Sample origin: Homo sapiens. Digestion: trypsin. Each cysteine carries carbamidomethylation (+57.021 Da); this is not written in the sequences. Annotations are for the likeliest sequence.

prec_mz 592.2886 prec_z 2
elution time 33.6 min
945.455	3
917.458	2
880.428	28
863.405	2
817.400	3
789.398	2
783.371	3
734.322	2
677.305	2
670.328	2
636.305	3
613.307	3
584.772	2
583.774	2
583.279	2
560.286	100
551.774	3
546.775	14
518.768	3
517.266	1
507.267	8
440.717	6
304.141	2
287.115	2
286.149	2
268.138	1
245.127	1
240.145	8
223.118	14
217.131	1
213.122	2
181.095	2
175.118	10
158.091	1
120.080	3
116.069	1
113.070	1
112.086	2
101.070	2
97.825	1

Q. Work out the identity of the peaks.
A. 101.070 is Imm-Q | 112.086 is Imm-R-NH3 | 120.080 is Imm-F | 158.091 is y1-NH3 | 175.118 is y1 | 240.145 is b2-CH4SO | 286.149 is y2-NH3 | 287.115 is b2-NH3 | 304.141 is b2 | 440.717 is y7^2+ | 507.267 is y4 | 518.768 is y8^2+ | 560.286 is precursor-CH4SO^2+ | 583.279 is precursor-H2O^2+ | 583.774 is precursor-NH3^2+ | 613.307 is b5-CH4SO | 636.305 is y5 | 670.328 is b6-CH4SO | 677.305 is b5 | 734.322 is b6 | 783.371 is y6 | 817.400 is b7-CH4SO | 863.405 is y7-NH3 | 880.428 is y7 | 945.455 is b8-CH4SO

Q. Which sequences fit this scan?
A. M[+15.9949]RPFEGFQR, probability 99%

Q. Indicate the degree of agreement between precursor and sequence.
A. Calculated m/z 592.2875 implies an error of +1.9 ppm.

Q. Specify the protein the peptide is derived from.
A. Heterogeneous nuclear ribonucleoprotein U-like protein 1 (HNRNPUL1, Q9BUJ2), residues 518 to 526.

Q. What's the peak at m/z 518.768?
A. That's y8^2+ at m/z 518.768, in other words the last 8 residues (RPFEGFQR), charge 2+.

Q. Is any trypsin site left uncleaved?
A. It has none.